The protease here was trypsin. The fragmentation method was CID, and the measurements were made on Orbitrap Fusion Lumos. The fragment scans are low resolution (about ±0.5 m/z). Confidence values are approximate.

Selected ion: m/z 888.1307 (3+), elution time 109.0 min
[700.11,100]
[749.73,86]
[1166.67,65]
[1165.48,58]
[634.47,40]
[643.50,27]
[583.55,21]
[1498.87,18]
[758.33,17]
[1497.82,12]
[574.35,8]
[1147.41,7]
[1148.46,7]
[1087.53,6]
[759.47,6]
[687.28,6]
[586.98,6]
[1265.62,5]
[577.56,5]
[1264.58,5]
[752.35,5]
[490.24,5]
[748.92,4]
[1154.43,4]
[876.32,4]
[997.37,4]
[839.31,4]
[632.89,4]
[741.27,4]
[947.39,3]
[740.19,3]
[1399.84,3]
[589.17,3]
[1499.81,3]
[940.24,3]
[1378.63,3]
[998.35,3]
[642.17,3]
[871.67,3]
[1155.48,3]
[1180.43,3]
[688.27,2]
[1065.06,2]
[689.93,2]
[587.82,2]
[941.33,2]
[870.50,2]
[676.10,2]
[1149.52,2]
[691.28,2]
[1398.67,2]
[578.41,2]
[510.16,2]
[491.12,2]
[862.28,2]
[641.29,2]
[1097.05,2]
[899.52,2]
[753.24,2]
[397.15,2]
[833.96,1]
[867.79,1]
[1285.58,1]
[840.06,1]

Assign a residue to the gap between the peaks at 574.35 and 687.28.
Observed 112.93, residue mass 113.08, matched to leucine or isoleucine (L/I).

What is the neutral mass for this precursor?
2661.370 Da, from (m/z − 1.00728) × 3.

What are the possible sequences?
1) [TMT6plex]-C[Carbamidomethyl]IALAPDDSLLVPAGTSYVWER	firm

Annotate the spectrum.
490.24	y(3) +WER
589.17	y(4) +V
752.35	y(5) +Y
839.31	y(6) +S
997.37	y(8) +GT
1165.48	y(10) +PA
583.55	y(10)²⁺
1264.58	y(11) +V
632.89	y(11)²⁺
574.35	b(3) +[TMT6plex]-C[Carbamidomethyl]IA
687.28	b(4) +L
758.33	b(5) +A
643.50	b(10)²⁺
1398.67	b(11) +L
700.11	b(11)²⁺
1497.82	b(12) +V
749.73	b(12)²⁺
491.12	y(3) M+1
688.27	b(4) M+1
753.24	y(5) M+1
759.47	b(5) M+1
998.35	y(8) M+1

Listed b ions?
b3, b4, b5, b10, b11 and b12.

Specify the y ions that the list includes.
y3, y4, y5, y6, y8, y10 and y11.

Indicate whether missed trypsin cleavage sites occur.
There are none.